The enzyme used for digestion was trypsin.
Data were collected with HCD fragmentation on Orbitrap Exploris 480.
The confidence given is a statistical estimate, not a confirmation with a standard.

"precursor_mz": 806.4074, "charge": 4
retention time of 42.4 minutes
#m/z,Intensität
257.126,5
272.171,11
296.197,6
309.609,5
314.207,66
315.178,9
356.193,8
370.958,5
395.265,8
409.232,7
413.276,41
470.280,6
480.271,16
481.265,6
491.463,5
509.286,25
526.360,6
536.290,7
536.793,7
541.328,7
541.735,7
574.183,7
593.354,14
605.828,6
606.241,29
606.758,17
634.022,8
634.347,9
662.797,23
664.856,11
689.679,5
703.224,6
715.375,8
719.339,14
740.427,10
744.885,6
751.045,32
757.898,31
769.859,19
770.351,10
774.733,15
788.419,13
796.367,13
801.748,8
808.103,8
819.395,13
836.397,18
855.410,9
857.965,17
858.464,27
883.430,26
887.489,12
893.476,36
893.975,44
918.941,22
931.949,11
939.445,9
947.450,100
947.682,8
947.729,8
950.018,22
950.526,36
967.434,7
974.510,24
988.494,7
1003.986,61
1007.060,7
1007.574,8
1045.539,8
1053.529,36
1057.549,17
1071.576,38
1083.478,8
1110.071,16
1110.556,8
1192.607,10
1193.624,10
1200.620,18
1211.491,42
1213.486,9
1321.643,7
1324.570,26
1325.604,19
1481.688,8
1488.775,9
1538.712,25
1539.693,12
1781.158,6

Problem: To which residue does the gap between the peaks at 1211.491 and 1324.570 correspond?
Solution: Gap of 113.079 observed, consistent with residue mass 113.084 for leucine or isoleucine (L/I).

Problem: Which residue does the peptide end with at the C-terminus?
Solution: Residue: arginine (R).

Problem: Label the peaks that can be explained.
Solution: 272.171 y2, 409.232 y3, 480.271 y4, 593.354 y5, 740.427 y6, 887.489 y7, 974.510 y8, 1071.576 y9, 536.290 y9²⁺, 1200.620 y10, 664.856 y11²⁺, 757.898 y12²⁺, 857.965 y14²⁺, 893.476 y15²⁺, 950.018 y16²⁺, 509.286 b5, 836.397 b8, 967.434 b9, 541.735 b10²⁺, 1211.491 b11, 1324.570 b12, 662.797 b12²⁺, 719.339 b13²⁺, 796.367 b15-H2O²⁺, 939.445 b17-NH3²⁺, 574.183 internal PDDMD, 703.224 internal PDDMDE, 536.793 y9²⁺ M+1, 858.464 y14²⁺ M+1, 893.975 y15²⁺ M+1, 950.526 y16²⁺ M+1

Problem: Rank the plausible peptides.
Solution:
1. RGPPTPDDMDELLATVWKEPSFFLAHPR (99%)
Probable co-eluting peptide: SIIVLGAGAVGC[+57.0215]EFASVFNHVGSK/3 at m/z 807.08, with 314.207 b3, 413.276 b4, 526.360 b5, 1045.539 y10, 1192.607 y11, 1481.688 y13, 1538.712 y14